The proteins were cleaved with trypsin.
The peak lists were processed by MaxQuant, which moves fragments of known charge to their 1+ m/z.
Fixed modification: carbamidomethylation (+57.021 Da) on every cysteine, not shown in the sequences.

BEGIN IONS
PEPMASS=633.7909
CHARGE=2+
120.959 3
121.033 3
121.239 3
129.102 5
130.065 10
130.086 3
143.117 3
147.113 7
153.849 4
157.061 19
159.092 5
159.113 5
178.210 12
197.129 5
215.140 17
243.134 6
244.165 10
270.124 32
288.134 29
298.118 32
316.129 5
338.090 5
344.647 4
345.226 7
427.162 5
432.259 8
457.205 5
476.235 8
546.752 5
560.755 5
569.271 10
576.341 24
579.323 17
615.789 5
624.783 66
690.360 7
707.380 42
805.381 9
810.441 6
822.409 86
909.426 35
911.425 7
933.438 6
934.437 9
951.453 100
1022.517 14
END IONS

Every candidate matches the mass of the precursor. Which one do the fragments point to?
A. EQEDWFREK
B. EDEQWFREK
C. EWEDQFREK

C.

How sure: 0.99
Ions assigned:
129.102 y1-H2O+
130.086 y1-NH3+
147.113 y1+
159.092 immonium W
288.134 a2+
298.118 b2-H2O+
316.129 b2+
427.162 b3-H2O+
432.259 y3+
476.235 y7++
560.755 y8-NH3++
569.271 y8++
579.323 y4+
624.783 precursor-H2O++
690.360 y5-NH3+
707.380 y5+
805.381 y6-NH3+
822.409 y6+
933.438 y7-H2O+
951.453 y7+